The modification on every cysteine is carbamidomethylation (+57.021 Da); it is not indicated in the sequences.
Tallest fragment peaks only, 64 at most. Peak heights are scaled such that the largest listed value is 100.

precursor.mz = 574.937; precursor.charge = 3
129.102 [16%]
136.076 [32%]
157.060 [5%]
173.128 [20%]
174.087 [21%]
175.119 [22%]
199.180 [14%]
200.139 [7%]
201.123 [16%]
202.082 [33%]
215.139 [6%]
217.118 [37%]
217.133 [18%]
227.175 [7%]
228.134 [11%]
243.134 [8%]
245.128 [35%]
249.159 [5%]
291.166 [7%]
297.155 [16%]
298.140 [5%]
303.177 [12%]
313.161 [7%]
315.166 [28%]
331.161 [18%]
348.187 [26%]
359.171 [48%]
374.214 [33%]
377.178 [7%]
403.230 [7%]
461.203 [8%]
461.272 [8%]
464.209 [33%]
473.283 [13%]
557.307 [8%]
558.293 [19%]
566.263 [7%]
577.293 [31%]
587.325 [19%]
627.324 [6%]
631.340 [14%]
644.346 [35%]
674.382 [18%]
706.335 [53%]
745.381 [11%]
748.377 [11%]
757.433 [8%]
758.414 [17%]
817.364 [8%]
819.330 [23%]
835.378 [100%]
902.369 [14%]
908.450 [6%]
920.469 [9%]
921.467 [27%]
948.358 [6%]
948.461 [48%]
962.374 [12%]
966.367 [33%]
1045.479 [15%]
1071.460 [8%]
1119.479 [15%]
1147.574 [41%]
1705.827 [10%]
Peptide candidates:
* YIHM(+15.99)EEM(+15.99)LGNVAGAR: 0.99
PTMs: oxidation on M4 and oxidation on M7 | Elemental formula: C72H115N21O24S2 | Theoretical neutral mass: 1721.7865 Da | Intensity explained: 22% | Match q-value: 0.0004 | Observed mass: 1721.789 Da | Order taken from the database: Y1-E6, G13-A14
Annotation:
136.08,immonium Y
175.12,y1
228.13,int. VAG
249.16,a2
303.18,y3
374.21,y4
473.28,y5
587.33,y6
627.32,y7-NH3
644.35,y7
757.43,y8
819.33,b6
902.37,b7-CH4SO
948.36,b7-H2O
966.37,b7

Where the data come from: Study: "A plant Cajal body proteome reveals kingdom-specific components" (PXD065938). The sample material stems from Nicotiana benthamiana. Conditions of this sample: material: leaf nuclear fractions and isolated Cajal bodies; extract: fluorescence-activated sorted nuclei and particles, crosslink reversed; method: label-free, Orbitrap Exploris 480, top20 HCD; pooled peak list. Enzyme used for proteolysis: trypsin. These are deconvoluted peaks, so an ion of higher charge, the precursor included, can appear at its 1+ m/z.